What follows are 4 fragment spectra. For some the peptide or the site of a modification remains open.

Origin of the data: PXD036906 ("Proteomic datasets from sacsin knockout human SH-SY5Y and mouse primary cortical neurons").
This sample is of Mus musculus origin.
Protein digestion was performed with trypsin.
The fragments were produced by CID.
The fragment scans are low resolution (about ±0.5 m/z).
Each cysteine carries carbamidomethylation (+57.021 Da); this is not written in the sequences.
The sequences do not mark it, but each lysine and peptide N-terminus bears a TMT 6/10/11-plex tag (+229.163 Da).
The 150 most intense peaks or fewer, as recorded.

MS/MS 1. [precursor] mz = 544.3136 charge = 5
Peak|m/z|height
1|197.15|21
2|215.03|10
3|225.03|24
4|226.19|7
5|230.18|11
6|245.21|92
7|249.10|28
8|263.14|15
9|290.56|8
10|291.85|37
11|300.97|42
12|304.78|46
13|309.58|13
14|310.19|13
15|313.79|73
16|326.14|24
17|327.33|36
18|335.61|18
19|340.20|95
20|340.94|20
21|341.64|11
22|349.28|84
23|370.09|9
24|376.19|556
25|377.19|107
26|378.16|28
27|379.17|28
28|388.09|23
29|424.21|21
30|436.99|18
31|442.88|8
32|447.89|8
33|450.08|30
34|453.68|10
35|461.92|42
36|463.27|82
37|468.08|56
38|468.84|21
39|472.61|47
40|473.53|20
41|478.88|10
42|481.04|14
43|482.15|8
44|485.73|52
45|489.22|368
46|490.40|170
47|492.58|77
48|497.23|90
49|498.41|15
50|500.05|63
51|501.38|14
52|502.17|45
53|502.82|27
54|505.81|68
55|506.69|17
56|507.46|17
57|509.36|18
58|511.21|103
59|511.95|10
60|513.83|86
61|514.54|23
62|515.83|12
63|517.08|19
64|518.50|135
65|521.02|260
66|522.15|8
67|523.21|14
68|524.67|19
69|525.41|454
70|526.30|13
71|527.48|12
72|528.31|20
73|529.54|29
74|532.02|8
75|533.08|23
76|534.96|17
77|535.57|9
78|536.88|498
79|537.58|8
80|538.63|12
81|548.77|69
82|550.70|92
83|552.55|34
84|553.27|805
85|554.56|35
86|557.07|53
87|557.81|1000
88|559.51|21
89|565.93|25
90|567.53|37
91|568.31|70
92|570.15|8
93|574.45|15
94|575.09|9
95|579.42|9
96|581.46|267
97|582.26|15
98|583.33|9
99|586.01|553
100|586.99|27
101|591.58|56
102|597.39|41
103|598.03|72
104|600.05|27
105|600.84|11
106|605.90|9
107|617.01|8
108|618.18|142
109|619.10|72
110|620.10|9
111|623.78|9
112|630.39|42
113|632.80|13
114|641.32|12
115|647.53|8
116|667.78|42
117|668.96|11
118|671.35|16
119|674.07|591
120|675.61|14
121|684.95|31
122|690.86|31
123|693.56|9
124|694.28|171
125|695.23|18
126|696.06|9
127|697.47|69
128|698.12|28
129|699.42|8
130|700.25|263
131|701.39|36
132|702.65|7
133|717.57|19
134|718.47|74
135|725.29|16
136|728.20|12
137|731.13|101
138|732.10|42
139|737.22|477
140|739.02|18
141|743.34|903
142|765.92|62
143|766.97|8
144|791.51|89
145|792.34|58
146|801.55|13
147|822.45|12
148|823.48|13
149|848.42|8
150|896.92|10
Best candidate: none found

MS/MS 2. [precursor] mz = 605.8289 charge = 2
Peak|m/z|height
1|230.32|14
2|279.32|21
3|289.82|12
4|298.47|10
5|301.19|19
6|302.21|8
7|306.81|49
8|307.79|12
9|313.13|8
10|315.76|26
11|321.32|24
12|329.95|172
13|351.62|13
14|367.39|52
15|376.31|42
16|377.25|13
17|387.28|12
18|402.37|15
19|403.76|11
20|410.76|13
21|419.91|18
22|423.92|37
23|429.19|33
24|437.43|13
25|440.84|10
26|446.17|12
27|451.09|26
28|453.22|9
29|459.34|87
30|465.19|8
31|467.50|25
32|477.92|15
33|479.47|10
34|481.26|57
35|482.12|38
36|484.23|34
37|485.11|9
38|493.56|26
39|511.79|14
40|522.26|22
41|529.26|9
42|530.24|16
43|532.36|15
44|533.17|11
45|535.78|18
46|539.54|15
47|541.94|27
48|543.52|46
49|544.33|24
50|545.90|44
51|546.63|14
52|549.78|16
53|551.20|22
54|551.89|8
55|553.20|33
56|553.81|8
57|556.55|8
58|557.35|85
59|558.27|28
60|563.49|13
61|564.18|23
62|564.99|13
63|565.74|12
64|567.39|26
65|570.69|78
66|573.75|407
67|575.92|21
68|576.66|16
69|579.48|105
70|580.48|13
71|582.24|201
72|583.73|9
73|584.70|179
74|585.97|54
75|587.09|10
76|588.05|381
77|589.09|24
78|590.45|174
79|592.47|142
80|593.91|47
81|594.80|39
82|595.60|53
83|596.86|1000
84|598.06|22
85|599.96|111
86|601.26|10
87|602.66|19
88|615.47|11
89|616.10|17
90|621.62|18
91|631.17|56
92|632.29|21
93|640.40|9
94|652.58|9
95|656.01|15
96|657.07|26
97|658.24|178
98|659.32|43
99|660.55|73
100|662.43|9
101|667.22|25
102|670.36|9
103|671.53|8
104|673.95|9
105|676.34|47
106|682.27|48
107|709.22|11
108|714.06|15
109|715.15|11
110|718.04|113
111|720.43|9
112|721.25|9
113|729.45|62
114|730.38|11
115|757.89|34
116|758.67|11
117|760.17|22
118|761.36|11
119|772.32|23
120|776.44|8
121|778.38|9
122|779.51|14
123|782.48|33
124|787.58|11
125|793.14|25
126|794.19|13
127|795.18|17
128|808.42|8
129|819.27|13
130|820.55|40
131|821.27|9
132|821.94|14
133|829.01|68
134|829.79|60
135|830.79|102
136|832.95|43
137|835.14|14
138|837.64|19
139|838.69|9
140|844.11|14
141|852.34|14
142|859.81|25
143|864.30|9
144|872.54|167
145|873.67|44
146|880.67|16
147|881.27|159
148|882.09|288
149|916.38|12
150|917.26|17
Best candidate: unknown

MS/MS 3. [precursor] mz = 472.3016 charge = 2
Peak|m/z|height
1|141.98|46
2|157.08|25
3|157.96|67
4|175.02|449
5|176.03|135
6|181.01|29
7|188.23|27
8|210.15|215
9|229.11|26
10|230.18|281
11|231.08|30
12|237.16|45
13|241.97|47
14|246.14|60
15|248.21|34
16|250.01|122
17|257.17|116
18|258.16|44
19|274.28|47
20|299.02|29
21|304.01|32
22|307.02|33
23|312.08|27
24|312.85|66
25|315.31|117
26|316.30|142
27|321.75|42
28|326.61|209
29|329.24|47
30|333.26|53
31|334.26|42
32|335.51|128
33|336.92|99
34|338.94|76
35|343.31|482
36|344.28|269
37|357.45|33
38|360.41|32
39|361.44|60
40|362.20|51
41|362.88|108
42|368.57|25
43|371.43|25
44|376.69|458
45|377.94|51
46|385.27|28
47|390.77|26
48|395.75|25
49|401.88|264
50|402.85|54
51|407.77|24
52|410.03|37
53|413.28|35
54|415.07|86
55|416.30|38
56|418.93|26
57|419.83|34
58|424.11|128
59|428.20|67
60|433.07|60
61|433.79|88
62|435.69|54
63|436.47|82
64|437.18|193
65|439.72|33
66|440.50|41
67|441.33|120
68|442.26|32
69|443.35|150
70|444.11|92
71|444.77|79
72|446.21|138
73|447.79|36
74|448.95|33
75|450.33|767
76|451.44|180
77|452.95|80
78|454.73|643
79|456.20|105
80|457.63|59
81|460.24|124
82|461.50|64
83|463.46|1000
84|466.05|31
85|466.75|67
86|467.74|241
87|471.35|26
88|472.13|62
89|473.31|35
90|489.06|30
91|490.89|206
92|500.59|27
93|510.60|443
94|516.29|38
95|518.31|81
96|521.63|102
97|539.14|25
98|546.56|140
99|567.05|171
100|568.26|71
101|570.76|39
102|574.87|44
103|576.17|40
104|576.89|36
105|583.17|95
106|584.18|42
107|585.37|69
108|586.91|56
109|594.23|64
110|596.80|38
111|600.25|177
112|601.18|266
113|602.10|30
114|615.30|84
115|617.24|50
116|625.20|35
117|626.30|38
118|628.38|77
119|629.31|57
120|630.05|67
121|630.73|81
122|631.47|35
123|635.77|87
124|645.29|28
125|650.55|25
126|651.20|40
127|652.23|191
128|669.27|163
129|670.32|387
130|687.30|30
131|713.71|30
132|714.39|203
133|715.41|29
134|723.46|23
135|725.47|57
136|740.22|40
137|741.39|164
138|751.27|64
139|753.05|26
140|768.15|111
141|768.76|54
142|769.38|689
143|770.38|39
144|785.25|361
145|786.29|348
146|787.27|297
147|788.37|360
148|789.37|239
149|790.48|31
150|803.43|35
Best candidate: unidentified

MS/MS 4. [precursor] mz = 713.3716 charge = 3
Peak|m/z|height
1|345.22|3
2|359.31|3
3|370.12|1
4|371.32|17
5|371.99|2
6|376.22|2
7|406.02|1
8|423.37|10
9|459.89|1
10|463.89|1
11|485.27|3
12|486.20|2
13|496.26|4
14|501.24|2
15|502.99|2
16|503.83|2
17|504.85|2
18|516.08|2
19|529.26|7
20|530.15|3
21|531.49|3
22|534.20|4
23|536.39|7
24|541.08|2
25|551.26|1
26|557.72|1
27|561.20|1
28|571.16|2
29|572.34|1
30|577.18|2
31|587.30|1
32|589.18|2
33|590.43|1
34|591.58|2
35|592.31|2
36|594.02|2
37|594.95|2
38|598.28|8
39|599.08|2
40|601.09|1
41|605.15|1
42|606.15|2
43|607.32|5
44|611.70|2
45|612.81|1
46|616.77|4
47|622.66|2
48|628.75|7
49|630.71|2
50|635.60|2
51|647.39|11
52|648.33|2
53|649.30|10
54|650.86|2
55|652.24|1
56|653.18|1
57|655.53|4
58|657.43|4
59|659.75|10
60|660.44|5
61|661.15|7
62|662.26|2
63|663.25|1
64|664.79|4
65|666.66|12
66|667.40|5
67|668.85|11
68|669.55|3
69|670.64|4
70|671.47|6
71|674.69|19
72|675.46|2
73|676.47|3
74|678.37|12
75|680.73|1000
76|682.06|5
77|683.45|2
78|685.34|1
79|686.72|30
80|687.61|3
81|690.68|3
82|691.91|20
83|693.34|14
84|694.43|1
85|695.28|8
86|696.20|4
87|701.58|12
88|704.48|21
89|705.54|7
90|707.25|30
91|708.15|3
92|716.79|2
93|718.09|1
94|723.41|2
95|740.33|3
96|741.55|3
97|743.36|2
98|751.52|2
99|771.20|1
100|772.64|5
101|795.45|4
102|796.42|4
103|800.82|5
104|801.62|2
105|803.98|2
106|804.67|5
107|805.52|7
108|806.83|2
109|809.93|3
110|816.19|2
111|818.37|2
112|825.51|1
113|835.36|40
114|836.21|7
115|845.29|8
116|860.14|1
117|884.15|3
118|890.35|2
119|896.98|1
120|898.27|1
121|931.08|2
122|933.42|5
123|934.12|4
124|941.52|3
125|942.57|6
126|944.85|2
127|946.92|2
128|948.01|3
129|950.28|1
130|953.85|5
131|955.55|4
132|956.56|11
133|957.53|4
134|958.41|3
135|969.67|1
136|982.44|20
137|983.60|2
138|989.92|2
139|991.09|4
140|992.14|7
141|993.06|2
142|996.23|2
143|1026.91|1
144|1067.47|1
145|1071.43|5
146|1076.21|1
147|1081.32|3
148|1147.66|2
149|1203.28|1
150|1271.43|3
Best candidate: EKEPEAASSRGS[Phospho]PVR (45%) or EKEPEAASS[Phospho]RGSPVR (10%) or EKEPEAAS[Phospho]SRGSPVR (5%)
Ion assignments, assuming the first:
- p-H3PO4^3, 680.73
- b12-H3PO4^2, 835.36